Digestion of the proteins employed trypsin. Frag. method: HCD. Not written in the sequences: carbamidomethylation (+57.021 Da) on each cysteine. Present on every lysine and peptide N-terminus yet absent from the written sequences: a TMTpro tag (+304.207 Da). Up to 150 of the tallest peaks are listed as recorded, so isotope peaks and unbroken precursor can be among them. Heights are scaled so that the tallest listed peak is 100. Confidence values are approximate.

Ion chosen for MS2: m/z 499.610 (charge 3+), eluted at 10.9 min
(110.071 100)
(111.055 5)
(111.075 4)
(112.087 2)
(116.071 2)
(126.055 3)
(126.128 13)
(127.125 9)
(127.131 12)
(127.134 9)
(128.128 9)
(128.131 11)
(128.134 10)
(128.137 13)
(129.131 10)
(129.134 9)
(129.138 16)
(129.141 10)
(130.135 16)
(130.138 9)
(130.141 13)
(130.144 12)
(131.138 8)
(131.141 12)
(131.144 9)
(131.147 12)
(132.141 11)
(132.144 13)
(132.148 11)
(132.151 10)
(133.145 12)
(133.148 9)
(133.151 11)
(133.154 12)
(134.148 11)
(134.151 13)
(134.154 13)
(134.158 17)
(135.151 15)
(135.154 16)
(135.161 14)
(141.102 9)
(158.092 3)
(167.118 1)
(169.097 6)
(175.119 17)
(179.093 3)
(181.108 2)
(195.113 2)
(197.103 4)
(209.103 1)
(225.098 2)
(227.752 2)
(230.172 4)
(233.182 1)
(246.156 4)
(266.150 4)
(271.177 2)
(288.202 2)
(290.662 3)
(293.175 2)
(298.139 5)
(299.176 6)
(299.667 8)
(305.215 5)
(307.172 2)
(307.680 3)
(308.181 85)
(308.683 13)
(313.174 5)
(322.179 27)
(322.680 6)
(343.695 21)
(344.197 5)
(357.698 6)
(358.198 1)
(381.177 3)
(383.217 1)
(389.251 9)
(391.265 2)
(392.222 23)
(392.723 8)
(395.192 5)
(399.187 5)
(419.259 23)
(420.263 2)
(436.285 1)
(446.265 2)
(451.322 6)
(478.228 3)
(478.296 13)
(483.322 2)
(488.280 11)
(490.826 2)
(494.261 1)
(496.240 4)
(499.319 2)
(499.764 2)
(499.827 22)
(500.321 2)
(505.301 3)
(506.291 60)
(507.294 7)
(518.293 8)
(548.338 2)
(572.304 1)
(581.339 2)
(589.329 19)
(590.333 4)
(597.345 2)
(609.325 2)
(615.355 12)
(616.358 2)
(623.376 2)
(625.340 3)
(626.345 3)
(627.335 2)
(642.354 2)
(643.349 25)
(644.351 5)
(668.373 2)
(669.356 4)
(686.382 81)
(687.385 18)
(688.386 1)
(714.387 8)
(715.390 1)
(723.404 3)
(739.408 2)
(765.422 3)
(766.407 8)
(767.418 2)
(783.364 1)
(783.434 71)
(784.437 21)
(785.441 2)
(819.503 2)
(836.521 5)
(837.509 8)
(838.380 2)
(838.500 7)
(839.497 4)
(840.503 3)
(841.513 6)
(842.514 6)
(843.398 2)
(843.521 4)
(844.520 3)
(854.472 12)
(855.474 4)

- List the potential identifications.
  - NSHAPPAETIR | very strong, 99%

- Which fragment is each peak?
  y1	175.119
y2	288.202
y3	389.251
y4	518.293
y5	589.329
y6	686.382
y6++	343.695
y7	783.434
y7++	392.222
y8	854.472
b1	419.259
b2	506.291
b3	643.349
b3++	322.179
b4	714.387
b4++	357.698
y1-NH3	158.092
y2-NH3	271.177
y5-NH3	572.304
y6-H2O	668.373
y6-NH3	669.356
y7-H2O	765.422
y7-NH3	766.407
y7-H2O++	383.217
b2-H2O	488.280
b3-H2O	625.340
b3-H2O++	313.174
a1	391.265
a2	478.296
a3	615.355
internal AP-CO	141.102
internal PP-CO	167.118
internal AP	169.097
internal HA-CO	181.108
internal PP	195.113
internal SH-CO	197.103
internal HA	209.103
internal SH	225.098
internal APP	266.150
internal PAE	298.139
internal PPAE	395.192
internal PAET	399.187
internal PPAET	496.240
internal PPAETI	609.325
imm. H	110.071
imm. R-NH3	112.087
tag ion	305.215
reporter ion	126.128
reporter ion	127.125
reporter ion	127.131
reporter ion	127.134
reporter ion	128.128
reporter ion	128.131
reporter ion	128.134
reporter ion	128.137
reporter ion	129.131
reporter ion	129.134
reporter ion	129.138
reporter ion	129.141
reporter ion	130.135
reporter ion	130.138
reporter ion	130.141
reporter ion	130.144
reporter ion	131.138
reporter ion	131.141
reporter ion	131.144
reporter ion	131.147
reporter ion	132.141
reporter ion	132.144
reporter ion	132.148
reporter ion	132.151
reporter ion	133.145
reporter ion	133.148
reporter ion	133.151
reporter ion	133.154
reporter ion	134.148
reporter ion	134.151
reporter ion	134.154
reporter ion	134.158
reporter ion	135.151
reporter ion	135.154
reporter ion	135.161
imm. H isotope	111.075
b3++ isotope	322.680
y6++ isotope	344.197
b4++ isotope	358.198
y7++ isotope	392.723
b1 isotope	420.263
b2 isotope	507.294
y5 isotope	590.333
a3 isotope	616.358
b3-H2O isotope	626.345
b3 isotope	644.351
y6 isotope	687.385
y6 2nd isotope	688.386
b4 isotope	715.390
y7 isotope	784.437
y7 2nd isotope	785.441
y8 isotope	855.474

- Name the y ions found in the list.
  y1, y2, y3, y4, y5, y6, y7 and y8.